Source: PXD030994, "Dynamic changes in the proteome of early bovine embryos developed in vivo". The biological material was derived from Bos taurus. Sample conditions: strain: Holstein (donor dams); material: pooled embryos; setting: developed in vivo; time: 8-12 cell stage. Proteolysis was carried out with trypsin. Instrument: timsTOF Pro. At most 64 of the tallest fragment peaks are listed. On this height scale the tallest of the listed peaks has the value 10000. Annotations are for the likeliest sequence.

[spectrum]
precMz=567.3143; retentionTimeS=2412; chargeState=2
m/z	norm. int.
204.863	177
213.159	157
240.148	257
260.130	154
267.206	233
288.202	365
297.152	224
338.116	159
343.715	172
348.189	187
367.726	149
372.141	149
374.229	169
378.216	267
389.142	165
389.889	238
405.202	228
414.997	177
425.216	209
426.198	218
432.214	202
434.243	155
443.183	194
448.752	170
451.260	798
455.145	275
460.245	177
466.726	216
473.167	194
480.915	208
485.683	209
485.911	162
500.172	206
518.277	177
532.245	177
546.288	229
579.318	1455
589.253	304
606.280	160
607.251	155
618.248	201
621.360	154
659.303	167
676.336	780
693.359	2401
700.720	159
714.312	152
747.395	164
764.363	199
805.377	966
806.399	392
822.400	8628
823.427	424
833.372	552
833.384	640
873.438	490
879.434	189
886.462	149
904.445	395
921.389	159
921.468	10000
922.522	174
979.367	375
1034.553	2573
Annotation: 288.20 (y2+ +LR) | 451.26 (y3+ +Y) | 579.32 (y4+ +Q) | 693.36 (y5+ +N) | 822.40 (y6+ +E) | 921.47 (y7+ +V) | 1034.55 (y8+ +L) | 213.16 (b2+ +VL) | 676.34 (y5-NH3+) | 805.38 (y6-NH3+) | 904.45 (y7-NH3+)
Best hit: VLVENQYLR
Confidence: 99%
Modified residues: none
Elemental formula: C51H84N14O15
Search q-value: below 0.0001
Protein: NLR family pyrin domain containing 8 (NLRP8, E1BL33)
Measured neutral mass: 1132.614 Da